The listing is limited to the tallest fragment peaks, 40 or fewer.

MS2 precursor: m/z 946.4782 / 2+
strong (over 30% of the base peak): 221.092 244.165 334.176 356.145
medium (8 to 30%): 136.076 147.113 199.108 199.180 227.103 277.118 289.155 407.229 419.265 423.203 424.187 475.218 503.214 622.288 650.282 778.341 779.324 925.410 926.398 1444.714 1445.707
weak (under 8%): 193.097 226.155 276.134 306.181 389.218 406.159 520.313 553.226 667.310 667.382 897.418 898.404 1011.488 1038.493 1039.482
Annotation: {"y1 +K": 147.113, "y2 +P": 244.165, "y3 +Y": 407.229, "y4 +L": 520.313, "y5 +F": 667.382, "y11": 1445.707, "b2 +YG": 221.092, "b3 +L": 334.176, "y2-H2O": 226.155, "y3-H2O": 389.218, "a2": 193.097, "a3": 306.181, "int. PE-CO": 199.108, "int. PE": 227.103, "int. EF": 277.118, "int. PEE": 356.145, "int. EEF": 406.159, "int. EFF": 424.187, "int. PEEF": 503.214, "int. EEFF": 553.226, "int. PEEFF": 650.282, "int. PEEFFQ[+0.9840]": 779.324, "immonium Y": 136.076}
Rank 1: YGLIPEEFFQ[+0.9840]FLYPK
Probability: 98%
Mods: deamidation on Q10; Formula: C96H130N16O24; Calculated monoisotopic mass: 1890.9444 Da; Precursor mass error: -1.3 ppm; Source protein: ATP synthase peripheral stalk subunit b, mitochondrial (ATP5PB, P24539); Protein's organism: Homo sapiens; Measured neutral mass: 1890.942 Da

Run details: The sample is from Homo sapiens. Conditions of this sample: clinical group: histologically normal; time: fetal; material: heart; extract: SDS-PAGE gel protein fractionation; method: gel fractionation, LTQ Orbitrap Velos; fraction: 21. enzyme=trypsin. Dissociation method: HCD.